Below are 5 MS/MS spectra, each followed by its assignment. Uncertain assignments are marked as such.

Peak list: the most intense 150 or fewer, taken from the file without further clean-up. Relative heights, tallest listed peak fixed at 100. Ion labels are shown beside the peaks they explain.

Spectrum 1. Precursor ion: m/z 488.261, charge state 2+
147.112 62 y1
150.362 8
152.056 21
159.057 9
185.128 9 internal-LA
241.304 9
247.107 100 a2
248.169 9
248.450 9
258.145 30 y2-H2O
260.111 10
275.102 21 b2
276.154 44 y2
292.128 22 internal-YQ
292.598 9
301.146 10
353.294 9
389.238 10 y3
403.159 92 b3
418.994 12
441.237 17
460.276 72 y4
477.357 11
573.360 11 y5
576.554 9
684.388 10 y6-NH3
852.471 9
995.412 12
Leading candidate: [-17.0265]-QYQLALEK
P(correct): 95%
Protein: Mitochondrial import receptor subunit tomm-70 (tomm-70, Q02335) | Location: 224-231

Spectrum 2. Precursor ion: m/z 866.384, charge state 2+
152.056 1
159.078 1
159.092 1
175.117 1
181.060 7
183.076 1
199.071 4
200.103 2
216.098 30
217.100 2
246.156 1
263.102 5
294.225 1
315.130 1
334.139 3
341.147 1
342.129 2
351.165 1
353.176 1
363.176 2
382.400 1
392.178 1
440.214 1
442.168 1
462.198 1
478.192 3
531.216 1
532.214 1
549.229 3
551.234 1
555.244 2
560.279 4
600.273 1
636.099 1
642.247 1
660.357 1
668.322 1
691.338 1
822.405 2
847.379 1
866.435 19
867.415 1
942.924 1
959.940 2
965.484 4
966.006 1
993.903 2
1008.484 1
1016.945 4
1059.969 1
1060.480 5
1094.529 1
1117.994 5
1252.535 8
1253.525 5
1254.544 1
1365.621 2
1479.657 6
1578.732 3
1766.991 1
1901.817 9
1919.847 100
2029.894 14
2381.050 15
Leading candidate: not identified

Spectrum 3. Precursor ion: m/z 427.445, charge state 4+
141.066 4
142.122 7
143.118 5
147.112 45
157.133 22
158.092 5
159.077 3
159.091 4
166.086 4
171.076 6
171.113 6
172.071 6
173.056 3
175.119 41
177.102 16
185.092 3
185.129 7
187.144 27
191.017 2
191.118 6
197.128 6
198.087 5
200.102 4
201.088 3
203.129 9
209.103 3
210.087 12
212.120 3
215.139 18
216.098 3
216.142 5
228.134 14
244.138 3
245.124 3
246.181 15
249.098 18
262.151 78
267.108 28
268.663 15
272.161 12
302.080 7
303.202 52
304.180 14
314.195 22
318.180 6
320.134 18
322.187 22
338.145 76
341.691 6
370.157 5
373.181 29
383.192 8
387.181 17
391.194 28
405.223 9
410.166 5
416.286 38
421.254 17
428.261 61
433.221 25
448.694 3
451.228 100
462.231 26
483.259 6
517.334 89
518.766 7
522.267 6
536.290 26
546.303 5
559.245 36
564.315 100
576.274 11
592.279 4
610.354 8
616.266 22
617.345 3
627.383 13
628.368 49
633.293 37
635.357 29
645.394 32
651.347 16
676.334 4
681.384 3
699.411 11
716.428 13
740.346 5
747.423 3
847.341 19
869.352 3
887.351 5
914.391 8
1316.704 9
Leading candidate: no peptide assigned

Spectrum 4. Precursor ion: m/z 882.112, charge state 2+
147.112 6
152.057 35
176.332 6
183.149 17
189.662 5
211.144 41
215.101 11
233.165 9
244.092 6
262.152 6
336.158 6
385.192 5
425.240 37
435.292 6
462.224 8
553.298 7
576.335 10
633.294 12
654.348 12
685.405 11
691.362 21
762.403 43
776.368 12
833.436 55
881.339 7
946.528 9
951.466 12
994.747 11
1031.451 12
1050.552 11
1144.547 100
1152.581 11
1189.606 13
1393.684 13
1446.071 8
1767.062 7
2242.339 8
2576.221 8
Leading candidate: unidentified

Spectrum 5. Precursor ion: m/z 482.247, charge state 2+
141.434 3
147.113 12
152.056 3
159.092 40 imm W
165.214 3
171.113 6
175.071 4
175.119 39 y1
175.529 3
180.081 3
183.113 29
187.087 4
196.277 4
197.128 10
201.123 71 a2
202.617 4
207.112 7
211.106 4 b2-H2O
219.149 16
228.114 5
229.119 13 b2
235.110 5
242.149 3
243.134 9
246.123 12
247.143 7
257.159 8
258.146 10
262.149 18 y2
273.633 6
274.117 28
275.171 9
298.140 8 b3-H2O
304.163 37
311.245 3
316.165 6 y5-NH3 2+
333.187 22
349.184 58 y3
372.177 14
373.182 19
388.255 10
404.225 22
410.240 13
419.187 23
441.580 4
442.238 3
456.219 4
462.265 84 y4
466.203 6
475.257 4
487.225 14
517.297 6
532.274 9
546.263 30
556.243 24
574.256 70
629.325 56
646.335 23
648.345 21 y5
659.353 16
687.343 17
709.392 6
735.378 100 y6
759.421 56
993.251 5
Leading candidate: EVSWLSSR
P(correct): 95%
Protein: Kinetochore-associated protein rod-1 (rod-1, Q20849) | Location: 1675-1682

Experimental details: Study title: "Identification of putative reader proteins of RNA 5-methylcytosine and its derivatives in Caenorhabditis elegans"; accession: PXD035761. The sample material stems from Caenorhabditis elegans. The protease used was trypsin. Acquisition was done on Q Exactive. The peak lists were processed by MaxQuant, which moves fragments of known charge to their 1+ m/z.